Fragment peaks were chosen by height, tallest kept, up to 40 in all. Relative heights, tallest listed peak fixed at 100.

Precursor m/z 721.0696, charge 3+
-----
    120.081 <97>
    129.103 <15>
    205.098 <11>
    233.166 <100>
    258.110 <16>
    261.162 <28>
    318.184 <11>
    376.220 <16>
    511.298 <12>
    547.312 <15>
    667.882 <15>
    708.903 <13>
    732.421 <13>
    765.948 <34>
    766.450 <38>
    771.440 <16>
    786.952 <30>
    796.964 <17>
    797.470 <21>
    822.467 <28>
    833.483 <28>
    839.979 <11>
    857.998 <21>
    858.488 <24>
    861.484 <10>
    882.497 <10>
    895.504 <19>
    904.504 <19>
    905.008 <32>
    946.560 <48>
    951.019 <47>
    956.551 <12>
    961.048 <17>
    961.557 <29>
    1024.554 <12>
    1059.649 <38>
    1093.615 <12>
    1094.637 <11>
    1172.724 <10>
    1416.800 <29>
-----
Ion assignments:
376.220: y4
732.421: y7 +KLD
833.483: y8 +T
946.560: y9 +L
1059.649: y10 +I
1172.724: y11 +I
1416.800: y13 +DE
708.903: y13++
786.952: y15++ +GV
822.467: y16++ +A
857.998: y17++ +A
951.019: y19++ +GE
1024.554: y20++ +F
261.162: b2 +LF
318.184: b3 +G
129.103: y1-H2O
233.166: a2
205.098: FG internal
258.110: GEA internal
120.081: F immonium
Peptide call: LFGEAAGVDEIILTKLDGTAK - 99%
Modified residues: none
Molecular formula: C97H161N23O32
Calculated monoisotopic mass: 2160.1678 Da
Mass error: +8.9 ppm
Matched intensity: 62%
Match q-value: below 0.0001
Source protein: Signal recognition particle receptor FtsY (ftsY, A0A4P6HQR4)
Protein positions: 418-438
Measured neutral mass: 2160.187 Da

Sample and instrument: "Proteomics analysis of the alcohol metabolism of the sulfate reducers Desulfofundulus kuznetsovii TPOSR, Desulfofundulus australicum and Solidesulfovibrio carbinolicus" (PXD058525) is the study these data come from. Experimental condition: material: cells; genotype: wild type; treatment: electron donor: ethanol; dose: 20 mM; medium: sulfate basal medium with cobalt and vitamin B12; time: mid-exponential phase. Enzyme used for proteolysis: trypsin. The instrument was Orbitrap Exploris 480, and the fragmentation method was HCD.